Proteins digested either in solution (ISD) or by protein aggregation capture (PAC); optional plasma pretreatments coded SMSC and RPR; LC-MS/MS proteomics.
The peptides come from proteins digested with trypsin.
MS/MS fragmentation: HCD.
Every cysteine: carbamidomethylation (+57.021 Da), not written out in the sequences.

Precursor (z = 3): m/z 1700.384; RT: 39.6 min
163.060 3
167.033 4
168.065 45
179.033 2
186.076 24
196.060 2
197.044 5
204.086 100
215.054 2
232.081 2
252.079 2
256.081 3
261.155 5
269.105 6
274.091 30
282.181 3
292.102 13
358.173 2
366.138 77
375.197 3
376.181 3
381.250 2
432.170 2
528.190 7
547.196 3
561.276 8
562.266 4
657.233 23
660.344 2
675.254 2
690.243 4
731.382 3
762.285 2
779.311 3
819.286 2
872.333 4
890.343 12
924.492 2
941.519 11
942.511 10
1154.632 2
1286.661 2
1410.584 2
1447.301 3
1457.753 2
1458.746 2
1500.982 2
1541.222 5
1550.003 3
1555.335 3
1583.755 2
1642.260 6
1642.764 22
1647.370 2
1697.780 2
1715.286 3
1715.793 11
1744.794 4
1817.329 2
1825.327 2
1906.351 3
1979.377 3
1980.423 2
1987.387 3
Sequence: MHYDQSQPPYYN[Glycan:HexNAc3Hex6Fuc1NeuAc1]VTAMNVPIAVWNGGK 0.90
PTMs: an N-glycan of composition HexNAc3Hex6Fuc1NeuAc1 on N12; Calculated monoisotopic mass: 5098.1404 Da; Share of listed intensity explained: 83%; Bond coverage: 15 of 26; Residues the ladder does not order: M1-H2, P8-Y11, N12-V13, T14-M16, N17-V18, P19-I20, G25-K27
Interpreted peaks: 168.065 = ox HexNAc-2H2O | 186.076 = ox HexNAc-H2O | 204.086 = ox HexNAc | 261.155 = y3 | 269.105 = b2 | 274.091 = ox NeuAc-H2O | 282.181 = internal PIA | 292.102 = ox NeuAc | 358.173 = y4-NH3 | 366.138 = ox HexHexNAc | 375.197 = y4 | 381.250 = internal VPIA | 432.170 = b3 | 528.190 = ox Hex2HexNAc | 547.196 = b4 | 561.276 = y5 | 657.233 = ox HexHexNAcNeuAc | 660.344 = y6 | 675.254 = b5 | 731.382 = y7 | 762.285 = b6 | 872.333 = b7-H2O | 890.343 = b7 | 924.492 = y9-NH3 | 941.519 = y9 | 1154.632 = y11 | 1410.584 = b11 | 1457.753 = y14 | 1458.746 = y14 13C | 1642.260 = Y1(2+) | 1642.764 = Y1(2+) 13C | 1715.286 = Y1+Fuc(2+) | 1715.793 = Y1+Fuc(2+) 13C